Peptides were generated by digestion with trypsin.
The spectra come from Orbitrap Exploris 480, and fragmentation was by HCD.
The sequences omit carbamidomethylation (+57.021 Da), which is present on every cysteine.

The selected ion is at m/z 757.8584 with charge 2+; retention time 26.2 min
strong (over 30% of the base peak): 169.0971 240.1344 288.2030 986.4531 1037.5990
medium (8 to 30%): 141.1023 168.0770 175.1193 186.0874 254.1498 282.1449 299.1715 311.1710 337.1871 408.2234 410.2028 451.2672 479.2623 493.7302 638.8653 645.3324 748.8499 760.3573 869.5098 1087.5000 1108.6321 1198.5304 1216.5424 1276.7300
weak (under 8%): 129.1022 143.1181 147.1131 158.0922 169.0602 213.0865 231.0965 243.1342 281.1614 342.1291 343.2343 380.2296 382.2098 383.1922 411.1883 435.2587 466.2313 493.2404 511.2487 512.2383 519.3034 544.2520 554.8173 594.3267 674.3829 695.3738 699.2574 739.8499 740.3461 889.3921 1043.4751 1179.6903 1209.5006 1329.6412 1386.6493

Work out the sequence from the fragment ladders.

In neutral form, the 2+ precursor at m/z 757.8584 has a mass of 1513.702 Da.

For the y series, read from the C-terminus and start from water plus a proton (19.018):
y1 175.1193: +156.1015 = R
y2 288.2030: +113.0837 = L/I
y(n) 645.3324: +357.1294 = an open gap
y(n) 760.3573: +115.0249 = D
y(n) 889.3921: +129.0348 = E
y(n) 986.4531: +97.0610 = P
y(n) 1087.5000: +101.0469 = T
y(n) 1216.5424: +129.0424 = E
y(n) 1386.6493: +170.1069 = tentatively A + V, or G + L/I, order unknown
Last y ion to whole peptide (MH+): 128.06 = Q

Reading the b ions from the N-terminus, with a proton (1.007) as the start:
b2 186.0874: +185.0801 = tentatively A + N, or G + Q, order unknown
b3 299.1715: +113.0841 = L/I

Between the cleavages of b 186.0874 and y 1386.6493, by the precursor mass: 57.02 = G

These steps get as far as QGLETPED<357.1294>LR, leaving the gaps open. Leu and Ile weigh the same, so both are written L.

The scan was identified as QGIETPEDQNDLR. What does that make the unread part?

- QND: calculated 357.128, observed 357.1294
Total: 1513.701 Da calculated, 1513.702 Da from the precursor.

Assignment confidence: 99%
Assigned peaks: y1 at 175.1193; y2 at 288.2030; y5 at 645.3324; y6 at 760.3573; y7 at 889.3921; y8 at 986.4531; y8++ at 493.7302; y9 at 1087.5000; y9++ at 544.2520; y10 at 1216.5424; y12 at 1386.6493; b2 at 186.0874; b3 at 299.1715; y10-H2O at 1198.5304; b2-H2O at 168.0770; b2-NH3 at 169.0602; b3-H2O at 281.1614; b3-NH3 at 282.1449; b4-H2O at 410.2028; b4-NH3 at 411.1883; b5-H2O at 511.2487; b5-NH3 at 512.2383; b11-H2O at 1209.5006; a2 at 158.0922; p-H2O++ at 748.8499; internal ET-H2O at 213.0865; internal ET at 231.0965; internal IE at 243.1342; internal PED at 342.1291; internal PEDQND at 699.2574